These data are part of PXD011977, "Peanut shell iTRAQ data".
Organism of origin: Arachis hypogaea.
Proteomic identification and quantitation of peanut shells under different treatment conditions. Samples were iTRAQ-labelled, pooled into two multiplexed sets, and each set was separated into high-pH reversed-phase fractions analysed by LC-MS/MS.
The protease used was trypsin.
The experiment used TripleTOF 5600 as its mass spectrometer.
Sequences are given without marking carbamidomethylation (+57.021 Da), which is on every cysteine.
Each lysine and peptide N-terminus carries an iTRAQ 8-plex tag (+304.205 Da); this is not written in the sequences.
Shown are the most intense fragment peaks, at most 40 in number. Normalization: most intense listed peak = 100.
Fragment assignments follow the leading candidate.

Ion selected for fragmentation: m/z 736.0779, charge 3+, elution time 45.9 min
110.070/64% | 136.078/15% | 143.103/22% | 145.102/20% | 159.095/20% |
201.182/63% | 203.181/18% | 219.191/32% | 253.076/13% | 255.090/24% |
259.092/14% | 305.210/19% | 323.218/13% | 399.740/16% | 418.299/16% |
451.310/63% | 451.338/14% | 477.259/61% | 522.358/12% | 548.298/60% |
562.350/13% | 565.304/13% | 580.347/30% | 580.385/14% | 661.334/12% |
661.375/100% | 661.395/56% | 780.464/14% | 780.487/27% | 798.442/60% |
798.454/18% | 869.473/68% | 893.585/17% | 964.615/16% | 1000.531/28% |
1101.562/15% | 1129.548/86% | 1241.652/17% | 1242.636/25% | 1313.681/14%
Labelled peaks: 451.310 [y1]; 780.487 [y4]; 964.615 [y6]; 477.259 [b2]; 548.298 [b3]; 661.375 [b4]; 798.442 [b5]; 869.473 [b6]; 1000.531 [b7]; 1129.548 [b8]; 1242.636 [b9]; 1313.681 [b10]; 562.350 [y2-18]; 1101.562 [a8]; 110.070 [Imm-H]; 305.210 [tag ion]
Sequence: GDALHAMELALSLEK
Conf.: 99%
PTMs: only the fixed ones; Elemental formula: C83[13C]14H164N24[15N]2O29S; Mass error: -7.7 ppm; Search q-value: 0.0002; Residues whose order the peaks leave open: G1-D2, S12-E14